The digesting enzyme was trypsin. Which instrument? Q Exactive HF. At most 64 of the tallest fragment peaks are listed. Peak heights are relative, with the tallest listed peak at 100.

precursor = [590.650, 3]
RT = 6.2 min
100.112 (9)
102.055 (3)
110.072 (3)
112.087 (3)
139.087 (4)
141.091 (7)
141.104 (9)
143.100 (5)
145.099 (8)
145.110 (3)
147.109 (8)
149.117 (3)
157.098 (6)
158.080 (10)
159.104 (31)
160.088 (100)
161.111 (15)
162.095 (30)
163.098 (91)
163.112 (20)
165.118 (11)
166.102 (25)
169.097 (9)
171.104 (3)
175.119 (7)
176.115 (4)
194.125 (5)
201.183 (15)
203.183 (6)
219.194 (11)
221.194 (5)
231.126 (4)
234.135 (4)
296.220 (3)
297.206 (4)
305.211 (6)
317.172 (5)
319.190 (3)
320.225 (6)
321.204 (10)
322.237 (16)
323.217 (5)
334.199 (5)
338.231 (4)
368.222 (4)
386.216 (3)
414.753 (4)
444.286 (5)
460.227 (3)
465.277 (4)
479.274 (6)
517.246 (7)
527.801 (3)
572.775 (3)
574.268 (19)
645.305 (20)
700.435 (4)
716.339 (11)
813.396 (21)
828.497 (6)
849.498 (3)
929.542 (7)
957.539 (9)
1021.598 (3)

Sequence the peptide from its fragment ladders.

Precursor (3+) at m/z 590.650: neutral mass 1768.928 Da.

From the C-terminus, the y series, with water plus one proton (19.018) as its origin:
y1 175.119: +156.101 = R
y? 460.227: +285.108 = an unresolved gap
y? 517.246: +57.019 = G
y? 574.268: +57.022 = G
y? 645.305: +71.037 = A
y? 716.339: +71.034 = A
y? 813.396: +97.057 = P
From the last y ion to the whole peptide (MH+): 956.54 = an unresolved gap

Reading from the N-terminal end, the b series starts at a proton (1.007):
b? 700.435: +699.428 = an unresolved gap
b? 828.497: +128.062 = Q
b? 957.539: +129.042 = E

Sequence with mass gaps: <699.428>QEPAAGG<285.108>R.

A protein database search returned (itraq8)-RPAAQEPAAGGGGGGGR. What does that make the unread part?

699.428 Da is (itraq8)-RPAA, whose residues add up to 699.433.
285.108 Da is GGGGG, whose residues add up to 285.107.
The whole peptide comes to 1768.924 Da, against 1768.928 measured.

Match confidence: firm, 99%
What each peak is: immonium E (102.055) | immonium R-17 (112.087) | y1 (175.119) | tag ion (305.211) | b5(2+) (414.753) | y6 (460.227) | b6(2+) (479.274) | y7 (517.246) | b7(2+) (527.801) | y8 (574.268) | y9 (645.305) | b4 (700.435) | y10 (716.339) | y11 (813.396) | b5 (828.497) | a6 (929.542) | b6 (957.539)